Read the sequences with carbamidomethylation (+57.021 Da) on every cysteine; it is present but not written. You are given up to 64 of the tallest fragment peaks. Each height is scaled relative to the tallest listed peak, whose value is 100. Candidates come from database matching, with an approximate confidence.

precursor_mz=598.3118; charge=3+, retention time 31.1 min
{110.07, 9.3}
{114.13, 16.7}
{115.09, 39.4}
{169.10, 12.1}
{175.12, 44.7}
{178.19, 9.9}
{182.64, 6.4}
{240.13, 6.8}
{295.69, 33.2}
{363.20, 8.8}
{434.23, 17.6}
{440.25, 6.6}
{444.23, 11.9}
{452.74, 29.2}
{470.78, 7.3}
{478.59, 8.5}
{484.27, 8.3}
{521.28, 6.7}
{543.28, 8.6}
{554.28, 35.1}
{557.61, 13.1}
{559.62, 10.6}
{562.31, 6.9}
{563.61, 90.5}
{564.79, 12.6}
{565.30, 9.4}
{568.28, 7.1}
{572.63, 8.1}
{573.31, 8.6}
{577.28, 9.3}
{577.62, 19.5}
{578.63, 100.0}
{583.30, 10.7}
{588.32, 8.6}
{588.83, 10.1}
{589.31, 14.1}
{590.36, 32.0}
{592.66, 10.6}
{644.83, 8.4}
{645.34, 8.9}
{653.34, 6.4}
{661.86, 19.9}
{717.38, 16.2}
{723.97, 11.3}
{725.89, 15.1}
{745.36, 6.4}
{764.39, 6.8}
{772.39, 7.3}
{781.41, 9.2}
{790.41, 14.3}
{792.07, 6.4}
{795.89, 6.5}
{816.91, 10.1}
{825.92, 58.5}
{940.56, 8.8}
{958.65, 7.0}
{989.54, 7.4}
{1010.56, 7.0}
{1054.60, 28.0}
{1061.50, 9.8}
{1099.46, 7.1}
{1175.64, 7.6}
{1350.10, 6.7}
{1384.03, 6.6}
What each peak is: 825.92 [y14++], 175.12 [y1], 115.09 [a1], 295.69 [y5++], 590.36 [y5], 452.74 [y8++], 661.86 [y11++], 434.23 [y4], 725.89 [y12++], 790.41 [y13++], 444.23 [y8-NH3++], 588.83 [y10++ iso1], 816.91 [y14-H2O++], 781.41 [y13-H2O++], 363.20 [y3], 588.32 [y10++], 1175.64 [y10], 653.34 [y11-NH3++]
Ranked matches:
- (me2)-NAEQFK(me2)DQADK(me2)ASTR [0.90]
Modifications: dimethylation on the N-terminus, dimethylation on K6 and dimethylation on K11
Matched intensity: 37%
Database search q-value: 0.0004
From protein: Myosin-9 (Myh9, Q8VDD5)
Position in protein: 1857-1871
Protein's organism: Mus musculus

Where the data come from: Sample organism: Mus musculus. The sample: strain: C57BL/6; material: primary cortical neurons (embryonic, 7 days in vitro); medium: neurobasal medium with B27; extract: N-terminal peptide enrichment (TAILS); fraction: fraction 2. The protease used was trypsin. For these measurements the instrument was LTQ Orbitrap and fragmentation was done by HCD.